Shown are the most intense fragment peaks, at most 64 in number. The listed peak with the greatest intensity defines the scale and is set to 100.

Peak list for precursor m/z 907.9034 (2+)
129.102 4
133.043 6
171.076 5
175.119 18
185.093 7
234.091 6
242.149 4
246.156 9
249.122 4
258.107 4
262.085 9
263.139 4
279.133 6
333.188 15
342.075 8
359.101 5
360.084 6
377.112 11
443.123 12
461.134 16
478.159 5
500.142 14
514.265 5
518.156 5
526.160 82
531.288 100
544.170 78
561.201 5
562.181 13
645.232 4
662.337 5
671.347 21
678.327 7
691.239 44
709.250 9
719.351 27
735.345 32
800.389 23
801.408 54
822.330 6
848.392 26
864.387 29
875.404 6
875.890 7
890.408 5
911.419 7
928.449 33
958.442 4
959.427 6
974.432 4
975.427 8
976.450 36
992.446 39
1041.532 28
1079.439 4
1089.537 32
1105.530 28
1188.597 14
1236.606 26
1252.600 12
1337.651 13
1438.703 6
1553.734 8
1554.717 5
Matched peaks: 175.119 -> y1+; 246.156 -> y2+; 333.188 -> y3+; 359.101 -> b3-H2O+; 360.084 -> b3-NH3+; 377.112 -> b3+; 461.134 -> b4-NH3+; 478.159 -> b4+; 514.265 -> y5-NH3+; 531.288 -> y5+; 561.201 -> b5-H2O+; 562.181 -> b5-NH3+; 709.250 -> b6-NH3+; 719.351 -> y7+; 822.330 -> b7-NH3+; 848.392 -> y8+; 958.442 -> y9-H2O+; 959.427 -> y9-NH3+; 976.450 -> y9+; 1079.439 -> b9-NH3+; 1089.537 -> y10+; 1236.606 -> y11+; 1337.651 -> y12+; 1438.703 -> y13+
Peptide matches:
1) C[+58.0055]TNTTFLQEGMPTSAR, 90%
Species: Cricetulus griseus; Observed mass: 1813.792 Da

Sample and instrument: The sample is from Cricetulus griseus. The sample: strain: CHO cells; material: cells; extract: cell surface capture N-glycopeptides (biotin hydrazide, streptavidin, PNGaseF release). enzyme=trypsin. Measurements were performed with Q Exactive HF-X as the instrument.